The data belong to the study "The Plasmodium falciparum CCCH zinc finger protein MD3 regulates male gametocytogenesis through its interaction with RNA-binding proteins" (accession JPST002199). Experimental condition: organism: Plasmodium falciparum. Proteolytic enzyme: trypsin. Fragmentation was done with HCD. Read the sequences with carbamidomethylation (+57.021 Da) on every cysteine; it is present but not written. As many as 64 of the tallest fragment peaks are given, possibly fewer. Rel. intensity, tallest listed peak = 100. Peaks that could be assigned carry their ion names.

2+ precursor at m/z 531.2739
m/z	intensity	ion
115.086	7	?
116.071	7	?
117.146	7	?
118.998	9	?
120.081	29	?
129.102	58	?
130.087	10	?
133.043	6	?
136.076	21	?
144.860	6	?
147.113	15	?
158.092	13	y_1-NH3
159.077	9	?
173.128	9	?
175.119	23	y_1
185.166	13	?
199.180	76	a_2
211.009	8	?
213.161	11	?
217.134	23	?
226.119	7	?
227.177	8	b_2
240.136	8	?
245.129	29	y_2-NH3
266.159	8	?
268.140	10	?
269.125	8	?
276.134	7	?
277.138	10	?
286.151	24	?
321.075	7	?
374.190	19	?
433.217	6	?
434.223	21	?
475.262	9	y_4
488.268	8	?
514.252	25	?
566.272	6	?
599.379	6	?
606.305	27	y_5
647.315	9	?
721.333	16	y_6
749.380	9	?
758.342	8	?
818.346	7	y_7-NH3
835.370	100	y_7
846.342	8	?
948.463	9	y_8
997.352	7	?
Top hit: LINDMNVSR (confidence 0.99)
Chemical formula: C43H76N14O15S; Theoretical neutral mass: 1060.5335 Da; Matched intensity: 40%